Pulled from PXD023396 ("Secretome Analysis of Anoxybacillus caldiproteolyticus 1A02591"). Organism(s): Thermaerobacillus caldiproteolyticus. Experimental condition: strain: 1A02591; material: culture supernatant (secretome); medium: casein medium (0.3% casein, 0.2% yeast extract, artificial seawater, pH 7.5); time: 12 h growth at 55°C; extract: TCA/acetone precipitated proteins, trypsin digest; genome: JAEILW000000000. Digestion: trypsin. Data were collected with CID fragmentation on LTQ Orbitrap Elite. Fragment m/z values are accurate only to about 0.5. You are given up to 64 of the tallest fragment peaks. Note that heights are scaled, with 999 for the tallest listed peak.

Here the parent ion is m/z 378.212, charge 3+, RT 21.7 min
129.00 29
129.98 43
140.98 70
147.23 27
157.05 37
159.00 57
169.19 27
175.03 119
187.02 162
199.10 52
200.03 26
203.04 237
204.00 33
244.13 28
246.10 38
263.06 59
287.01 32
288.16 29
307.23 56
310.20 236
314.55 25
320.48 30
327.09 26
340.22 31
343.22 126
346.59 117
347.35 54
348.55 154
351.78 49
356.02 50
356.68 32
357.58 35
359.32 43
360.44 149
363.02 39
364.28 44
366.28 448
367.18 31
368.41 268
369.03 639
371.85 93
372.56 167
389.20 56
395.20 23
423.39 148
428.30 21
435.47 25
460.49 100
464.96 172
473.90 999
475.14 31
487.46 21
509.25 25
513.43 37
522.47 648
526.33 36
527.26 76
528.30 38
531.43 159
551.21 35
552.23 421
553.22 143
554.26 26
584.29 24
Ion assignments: 147.23 [y1] | 246.10 [y2] | 359.32 [y3] | 487.46 [y4] | 423.39 [y7^2+] | 473.90 [y8^2+] | 531.43 [y9^2+] | 187.02 [b2] | 389.20 [b4] | 464.96 [y8-18^2+] | 522.47 [y9-18^2+]
Likeliest peptide: ADTTKEQIVK [very high]
Modifications: none
Formula: C48H85N13O18
Monoisotopic mass: 1131.6136 Da
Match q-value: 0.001
Protein match: Deoxyribose-phosphate aldolase (deoC, A0A7W0BWK2)
Protein positions: 16-25
Measured neutral mass: 1131.614 Da